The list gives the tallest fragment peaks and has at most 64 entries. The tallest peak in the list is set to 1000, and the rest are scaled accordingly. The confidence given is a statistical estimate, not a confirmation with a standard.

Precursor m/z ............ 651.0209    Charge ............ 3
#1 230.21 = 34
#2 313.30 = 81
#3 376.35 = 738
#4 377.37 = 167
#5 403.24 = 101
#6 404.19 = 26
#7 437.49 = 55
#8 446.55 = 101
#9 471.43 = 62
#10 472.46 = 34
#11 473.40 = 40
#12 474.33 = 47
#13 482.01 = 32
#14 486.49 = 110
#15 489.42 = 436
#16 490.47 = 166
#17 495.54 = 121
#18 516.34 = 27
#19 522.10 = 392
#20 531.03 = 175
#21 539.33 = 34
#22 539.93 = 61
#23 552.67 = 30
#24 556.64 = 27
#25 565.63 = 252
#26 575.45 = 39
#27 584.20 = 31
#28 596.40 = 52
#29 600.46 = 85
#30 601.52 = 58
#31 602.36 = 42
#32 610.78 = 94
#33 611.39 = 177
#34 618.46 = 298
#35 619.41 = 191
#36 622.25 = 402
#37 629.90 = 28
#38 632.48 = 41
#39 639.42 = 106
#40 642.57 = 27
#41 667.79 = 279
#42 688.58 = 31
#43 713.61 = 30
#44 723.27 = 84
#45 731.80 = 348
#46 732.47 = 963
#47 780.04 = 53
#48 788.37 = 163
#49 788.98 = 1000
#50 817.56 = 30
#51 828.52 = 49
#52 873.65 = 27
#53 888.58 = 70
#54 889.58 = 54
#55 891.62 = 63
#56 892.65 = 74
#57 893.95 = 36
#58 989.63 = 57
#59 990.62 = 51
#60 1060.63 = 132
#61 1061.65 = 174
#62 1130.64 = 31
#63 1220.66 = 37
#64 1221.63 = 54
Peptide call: [TMT6plex]-VETEEATAC[Carbamidomethyl]LELK[TMT6plex] - 99%
Intensity explained: 48%
Backbone bonds with an ion: 9 of 12
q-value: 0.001
Observed mass: 1950.041 Da
Order taken from the database: V1-E4
Identified fragments:
376.35,y1
377.37,y1 isotope
446.55,y5^2+
471.43,y2-H2O
482.01,y6^2+
486.49,b7-H2O^2+
489.42,y2
490.47,y2 isotope
495.54,b7^2+
522.10,b8-H2O^2+
531.03,b8^2+
600.46,y3-H2O
610.78,b9^2+
618.46,y3
632.48,y9^2+
667.79,b10^2+
713.61,y4-H2O
731.80,b11^2+
788.37,b12^2+
817.56,b5
873.65,y5-H2O
888.58,b6
891.62,y5
989.63,b7
1060.63,b8
1220.66,b9

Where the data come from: The sample was sourced from Homo sapiens. Sample details: run type: fraction series; strain: Jurkat; material: cells; health: T-cell acute lymphoblastic leukemia cell line; time: 4 hours; tmt channels: vehicle (DMSO) x3, ALV1 1 µM, ALV2 1 µM; fraction: 12. Digestion enzyme: trypsin. Instrument: Orbitrap Fusion Lumos (fragmentation by CID). Fragment tolerance: 0.5 m/z.